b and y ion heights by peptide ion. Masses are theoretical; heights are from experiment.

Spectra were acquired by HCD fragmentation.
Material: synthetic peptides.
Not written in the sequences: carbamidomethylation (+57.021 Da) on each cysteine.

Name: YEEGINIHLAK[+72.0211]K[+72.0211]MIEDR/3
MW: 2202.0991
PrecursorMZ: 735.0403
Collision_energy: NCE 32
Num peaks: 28
175.119 45 y1
290.146 24 y2
293.113 100 b2
332.160 3 y5(2+)
419.188 21 y3
422.156 12 b3
479.177 1 b4
532.273 30 y4
532.276 30 y7(2+)
624.337 2 y9(2+)
663.313 31 y5
692.866 37 y10(2+)
749.408 14 y11(2+)
770.904 6 b12(2+)
806.430 18 y12(2+)
862.972 6 y13(2+)
863.429 35 y6
891.483 37 y14(2+)
892.966 8 b14(2+)
956.004 55 y15(2+)
957.487 22 b15(2+)
1020.525 22 y16(2+)
1063.545 20 y7
1069.531 1 b9
1134.582 29 y8
1140.568 1 b10
1247.666 29 y9
1384.725 28 y10

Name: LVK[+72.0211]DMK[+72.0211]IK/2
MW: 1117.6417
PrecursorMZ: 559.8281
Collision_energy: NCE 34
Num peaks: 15
147.113 11 y1
213.160 14 b2
260.197 9 y2
413.276 5 b3
430.233 1 b6(2+)
453.752 13 y6(2+)
460.313 15 y3
503.286 9 y7(2+)
528.303 1 b4
591.353 24 y4
659.343 2 b5
706.380 50 y5
859.459 2 b6
906.496 100 y6
1005.565 18 y7

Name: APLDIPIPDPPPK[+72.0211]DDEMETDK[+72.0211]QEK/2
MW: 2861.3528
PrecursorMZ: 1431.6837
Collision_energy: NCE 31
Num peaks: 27
147.113 2 y1
169.097 5 b2
282.181 10 b3
397.208 61 b4
404.214 3 y3
510.292 100 b5
604.330 3 y4
607.345 34 b6
719.357 2 y5
720.429 45 b7
820.405 4 y6
917.407 4 y14(2+)
932.509 60 b9
949.447 5 y7
965.933 23 y15(2+)
1023.446 2 y16(2+)
1071.973 6 y17(2+)
1080.488 3 y8
1128.515 1 y18(2+)
1177.041 12 y19(2+)
1291.097 1 y21(2+)
1294.110 2 b22(2+)
1324.557 7 y10
1423.783 2 b13
1439.584 1 y11
1833.806 1 y14
1930.859 26 y15

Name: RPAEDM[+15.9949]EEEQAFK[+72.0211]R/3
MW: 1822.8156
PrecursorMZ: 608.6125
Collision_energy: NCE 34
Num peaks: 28
175.119 38 y1
227.624 1 b4(2+)
254.161 11 b2
261.655 7 y3(2+)
285.138 4 b5(2+)
297.174 3 y4(2+)
325.198 9 b3
358.655 11 b6(2+)
375.235 29 y2
423.177 16 b7(2+)
454.241 18 b4
487.698 9 b8(2+)
522.303 73 y3
552.219 9 b9(2+)
569.268 67 b5
593.341 100 y4
616.248 3 b10(2+)
651.767 3 b11(2+)
716.303 39 b6
721.399 73 y5
845.346 48 b7
850.442 62 y6
974.388 31 b8
979.484 17 y7
1103.431 22 b9
1108.527 5 y8
1231.490 3 b10
1302.527 3 b11

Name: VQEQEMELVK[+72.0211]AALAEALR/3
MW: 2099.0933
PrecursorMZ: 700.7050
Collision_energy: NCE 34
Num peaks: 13
175.119 68 y1
228.134 21 b2
359.240 17 y3
488.283 21 y4
559.320 67 y5
672.404 48 y6
743.441 61 y7
745.319 63 b6
814.478 100 y8
874.361 24 b7
987.445 33 b8
1014.594 62 y9
1086.514 25 b9

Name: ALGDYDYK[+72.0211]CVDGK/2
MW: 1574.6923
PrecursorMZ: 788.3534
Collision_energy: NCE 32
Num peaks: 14
147.113 22 y1
185.128 100 b2
204.134 46 y2
242.150 20 b3
319.161 47 y3
357.177 24 b4
418.230 27 y4
520.240 6 b5
528.737 1 y8(2+)
578.260 3 y5
635.267 4 b6
696.293 1 y11(2+)
798.330 3 b7
1391.578 7 y11

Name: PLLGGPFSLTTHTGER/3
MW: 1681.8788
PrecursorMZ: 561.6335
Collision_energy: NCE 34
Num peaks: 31
175.119 67 y1
181.095 3 y3(2+)
211.144 91 b2
300.148 8 y5(2+)
304.162 4 y2
324.228 10 b3
350.672 4 y6(2+)
361.183 11 y3
381.250 5 b4
401.196 5 y7(2+)
438.271 8 b5
462.231 36 y4
501.254 11 y9(2+)
535.324 3 b6
574.788 6 y10(2+)
599.290 43 y5
623.315 29 y11(2+)
651.826 21 y12(2+)
680.336 40 y13(2+)
682.392 4 b7
700.337 55 y6
736.878 32 y14(2+)
769.424 6 b8
793.420 8 y15(2+)
801.385 100 y7
914.469 55 y8
1001.501 72 y9
1148.569 25 y10
1245.622 8 y11
1302.644 3 y12
1359.665 16 y13

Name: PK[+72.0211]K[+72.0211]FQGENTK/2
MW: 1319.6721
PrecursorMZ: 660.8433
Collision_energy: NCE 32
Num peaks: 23
147.113 42 y1
248.160 36 y2
298.176 100 b2
362.203 24 y3
415.724 2 b6(2+)
480.245 5 b7(2+)
491.246 9 y4
498.292 63 b3
512.259 5 y8(2+)
537.267 1 b8(2+)
548.267 42 y5
587.791 10 b9(2+)
612.317 20 y9(2+)
645.361 22 b4
676.326 26 y6
773.419 13 b5
823.394 64 y7
830.441 4 b6
959.483 8 b7
1023.511 80 y8
1073.526 13 b8
1174.574 3 b9
1223.627 18 y9